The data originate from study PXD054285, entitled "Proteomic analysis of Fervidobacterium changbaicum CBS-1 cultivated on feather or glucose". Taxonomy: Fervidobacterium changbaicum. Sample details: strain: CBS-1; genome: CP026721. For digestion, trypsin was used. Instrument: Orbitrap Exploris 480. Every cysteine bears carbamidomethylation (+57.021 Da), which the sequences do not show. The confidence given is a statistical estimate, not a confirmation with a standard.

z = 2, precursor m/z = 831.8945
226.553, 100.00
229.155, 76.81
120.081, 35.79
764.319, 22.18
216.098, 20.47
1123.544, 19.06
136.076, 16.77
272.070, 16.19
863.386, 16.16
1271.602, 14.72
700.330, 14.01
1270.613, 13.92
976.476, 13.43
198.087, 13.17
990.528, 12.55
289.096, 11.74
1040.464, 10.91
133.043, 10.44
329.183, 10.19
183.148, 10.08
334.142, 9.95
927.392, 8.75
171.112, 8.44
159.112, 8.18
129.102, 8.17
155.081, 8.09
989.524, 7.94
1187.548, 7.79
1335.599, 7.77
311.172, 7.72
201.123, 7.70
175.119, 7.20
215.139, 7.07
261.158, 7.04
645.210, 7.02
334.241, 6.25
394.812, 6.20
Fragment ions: immonium F (120.081); immonium Y (136.076); y1 (175.119); b2-H2O (198.087); b2 (216.098); b3-H2O (311.172); b3 (329.183); y6-CH4SO (700.330); y6 (764.319); y7-CH4SO (863.386); y7 (927.392); y8-CH4SO (976.476); y8 (1040.464); y9-CH4SO (1123.544); y9 (1187.548); y10-CH4SO (1270.613)
Proposed sequence: NTIFFLYPM(ox)ESER (confident)
PTMs: oxidation on M9
Molecular formula: C76H111N17O23S
Monoisotopic mass: 1661.7759 Da
Mass error: -0.9 ppm
Explained intensity: 40%
Bond coverage: 7 of 12
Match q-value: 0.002
From protein: AAA family ATPase (CBS1_05155, A0ABX5QRX4)
Position in protein: 544-556
Taxon: Fervidobacterium changbaicum
Residues the ladder does not order: N1-T2, P8-E12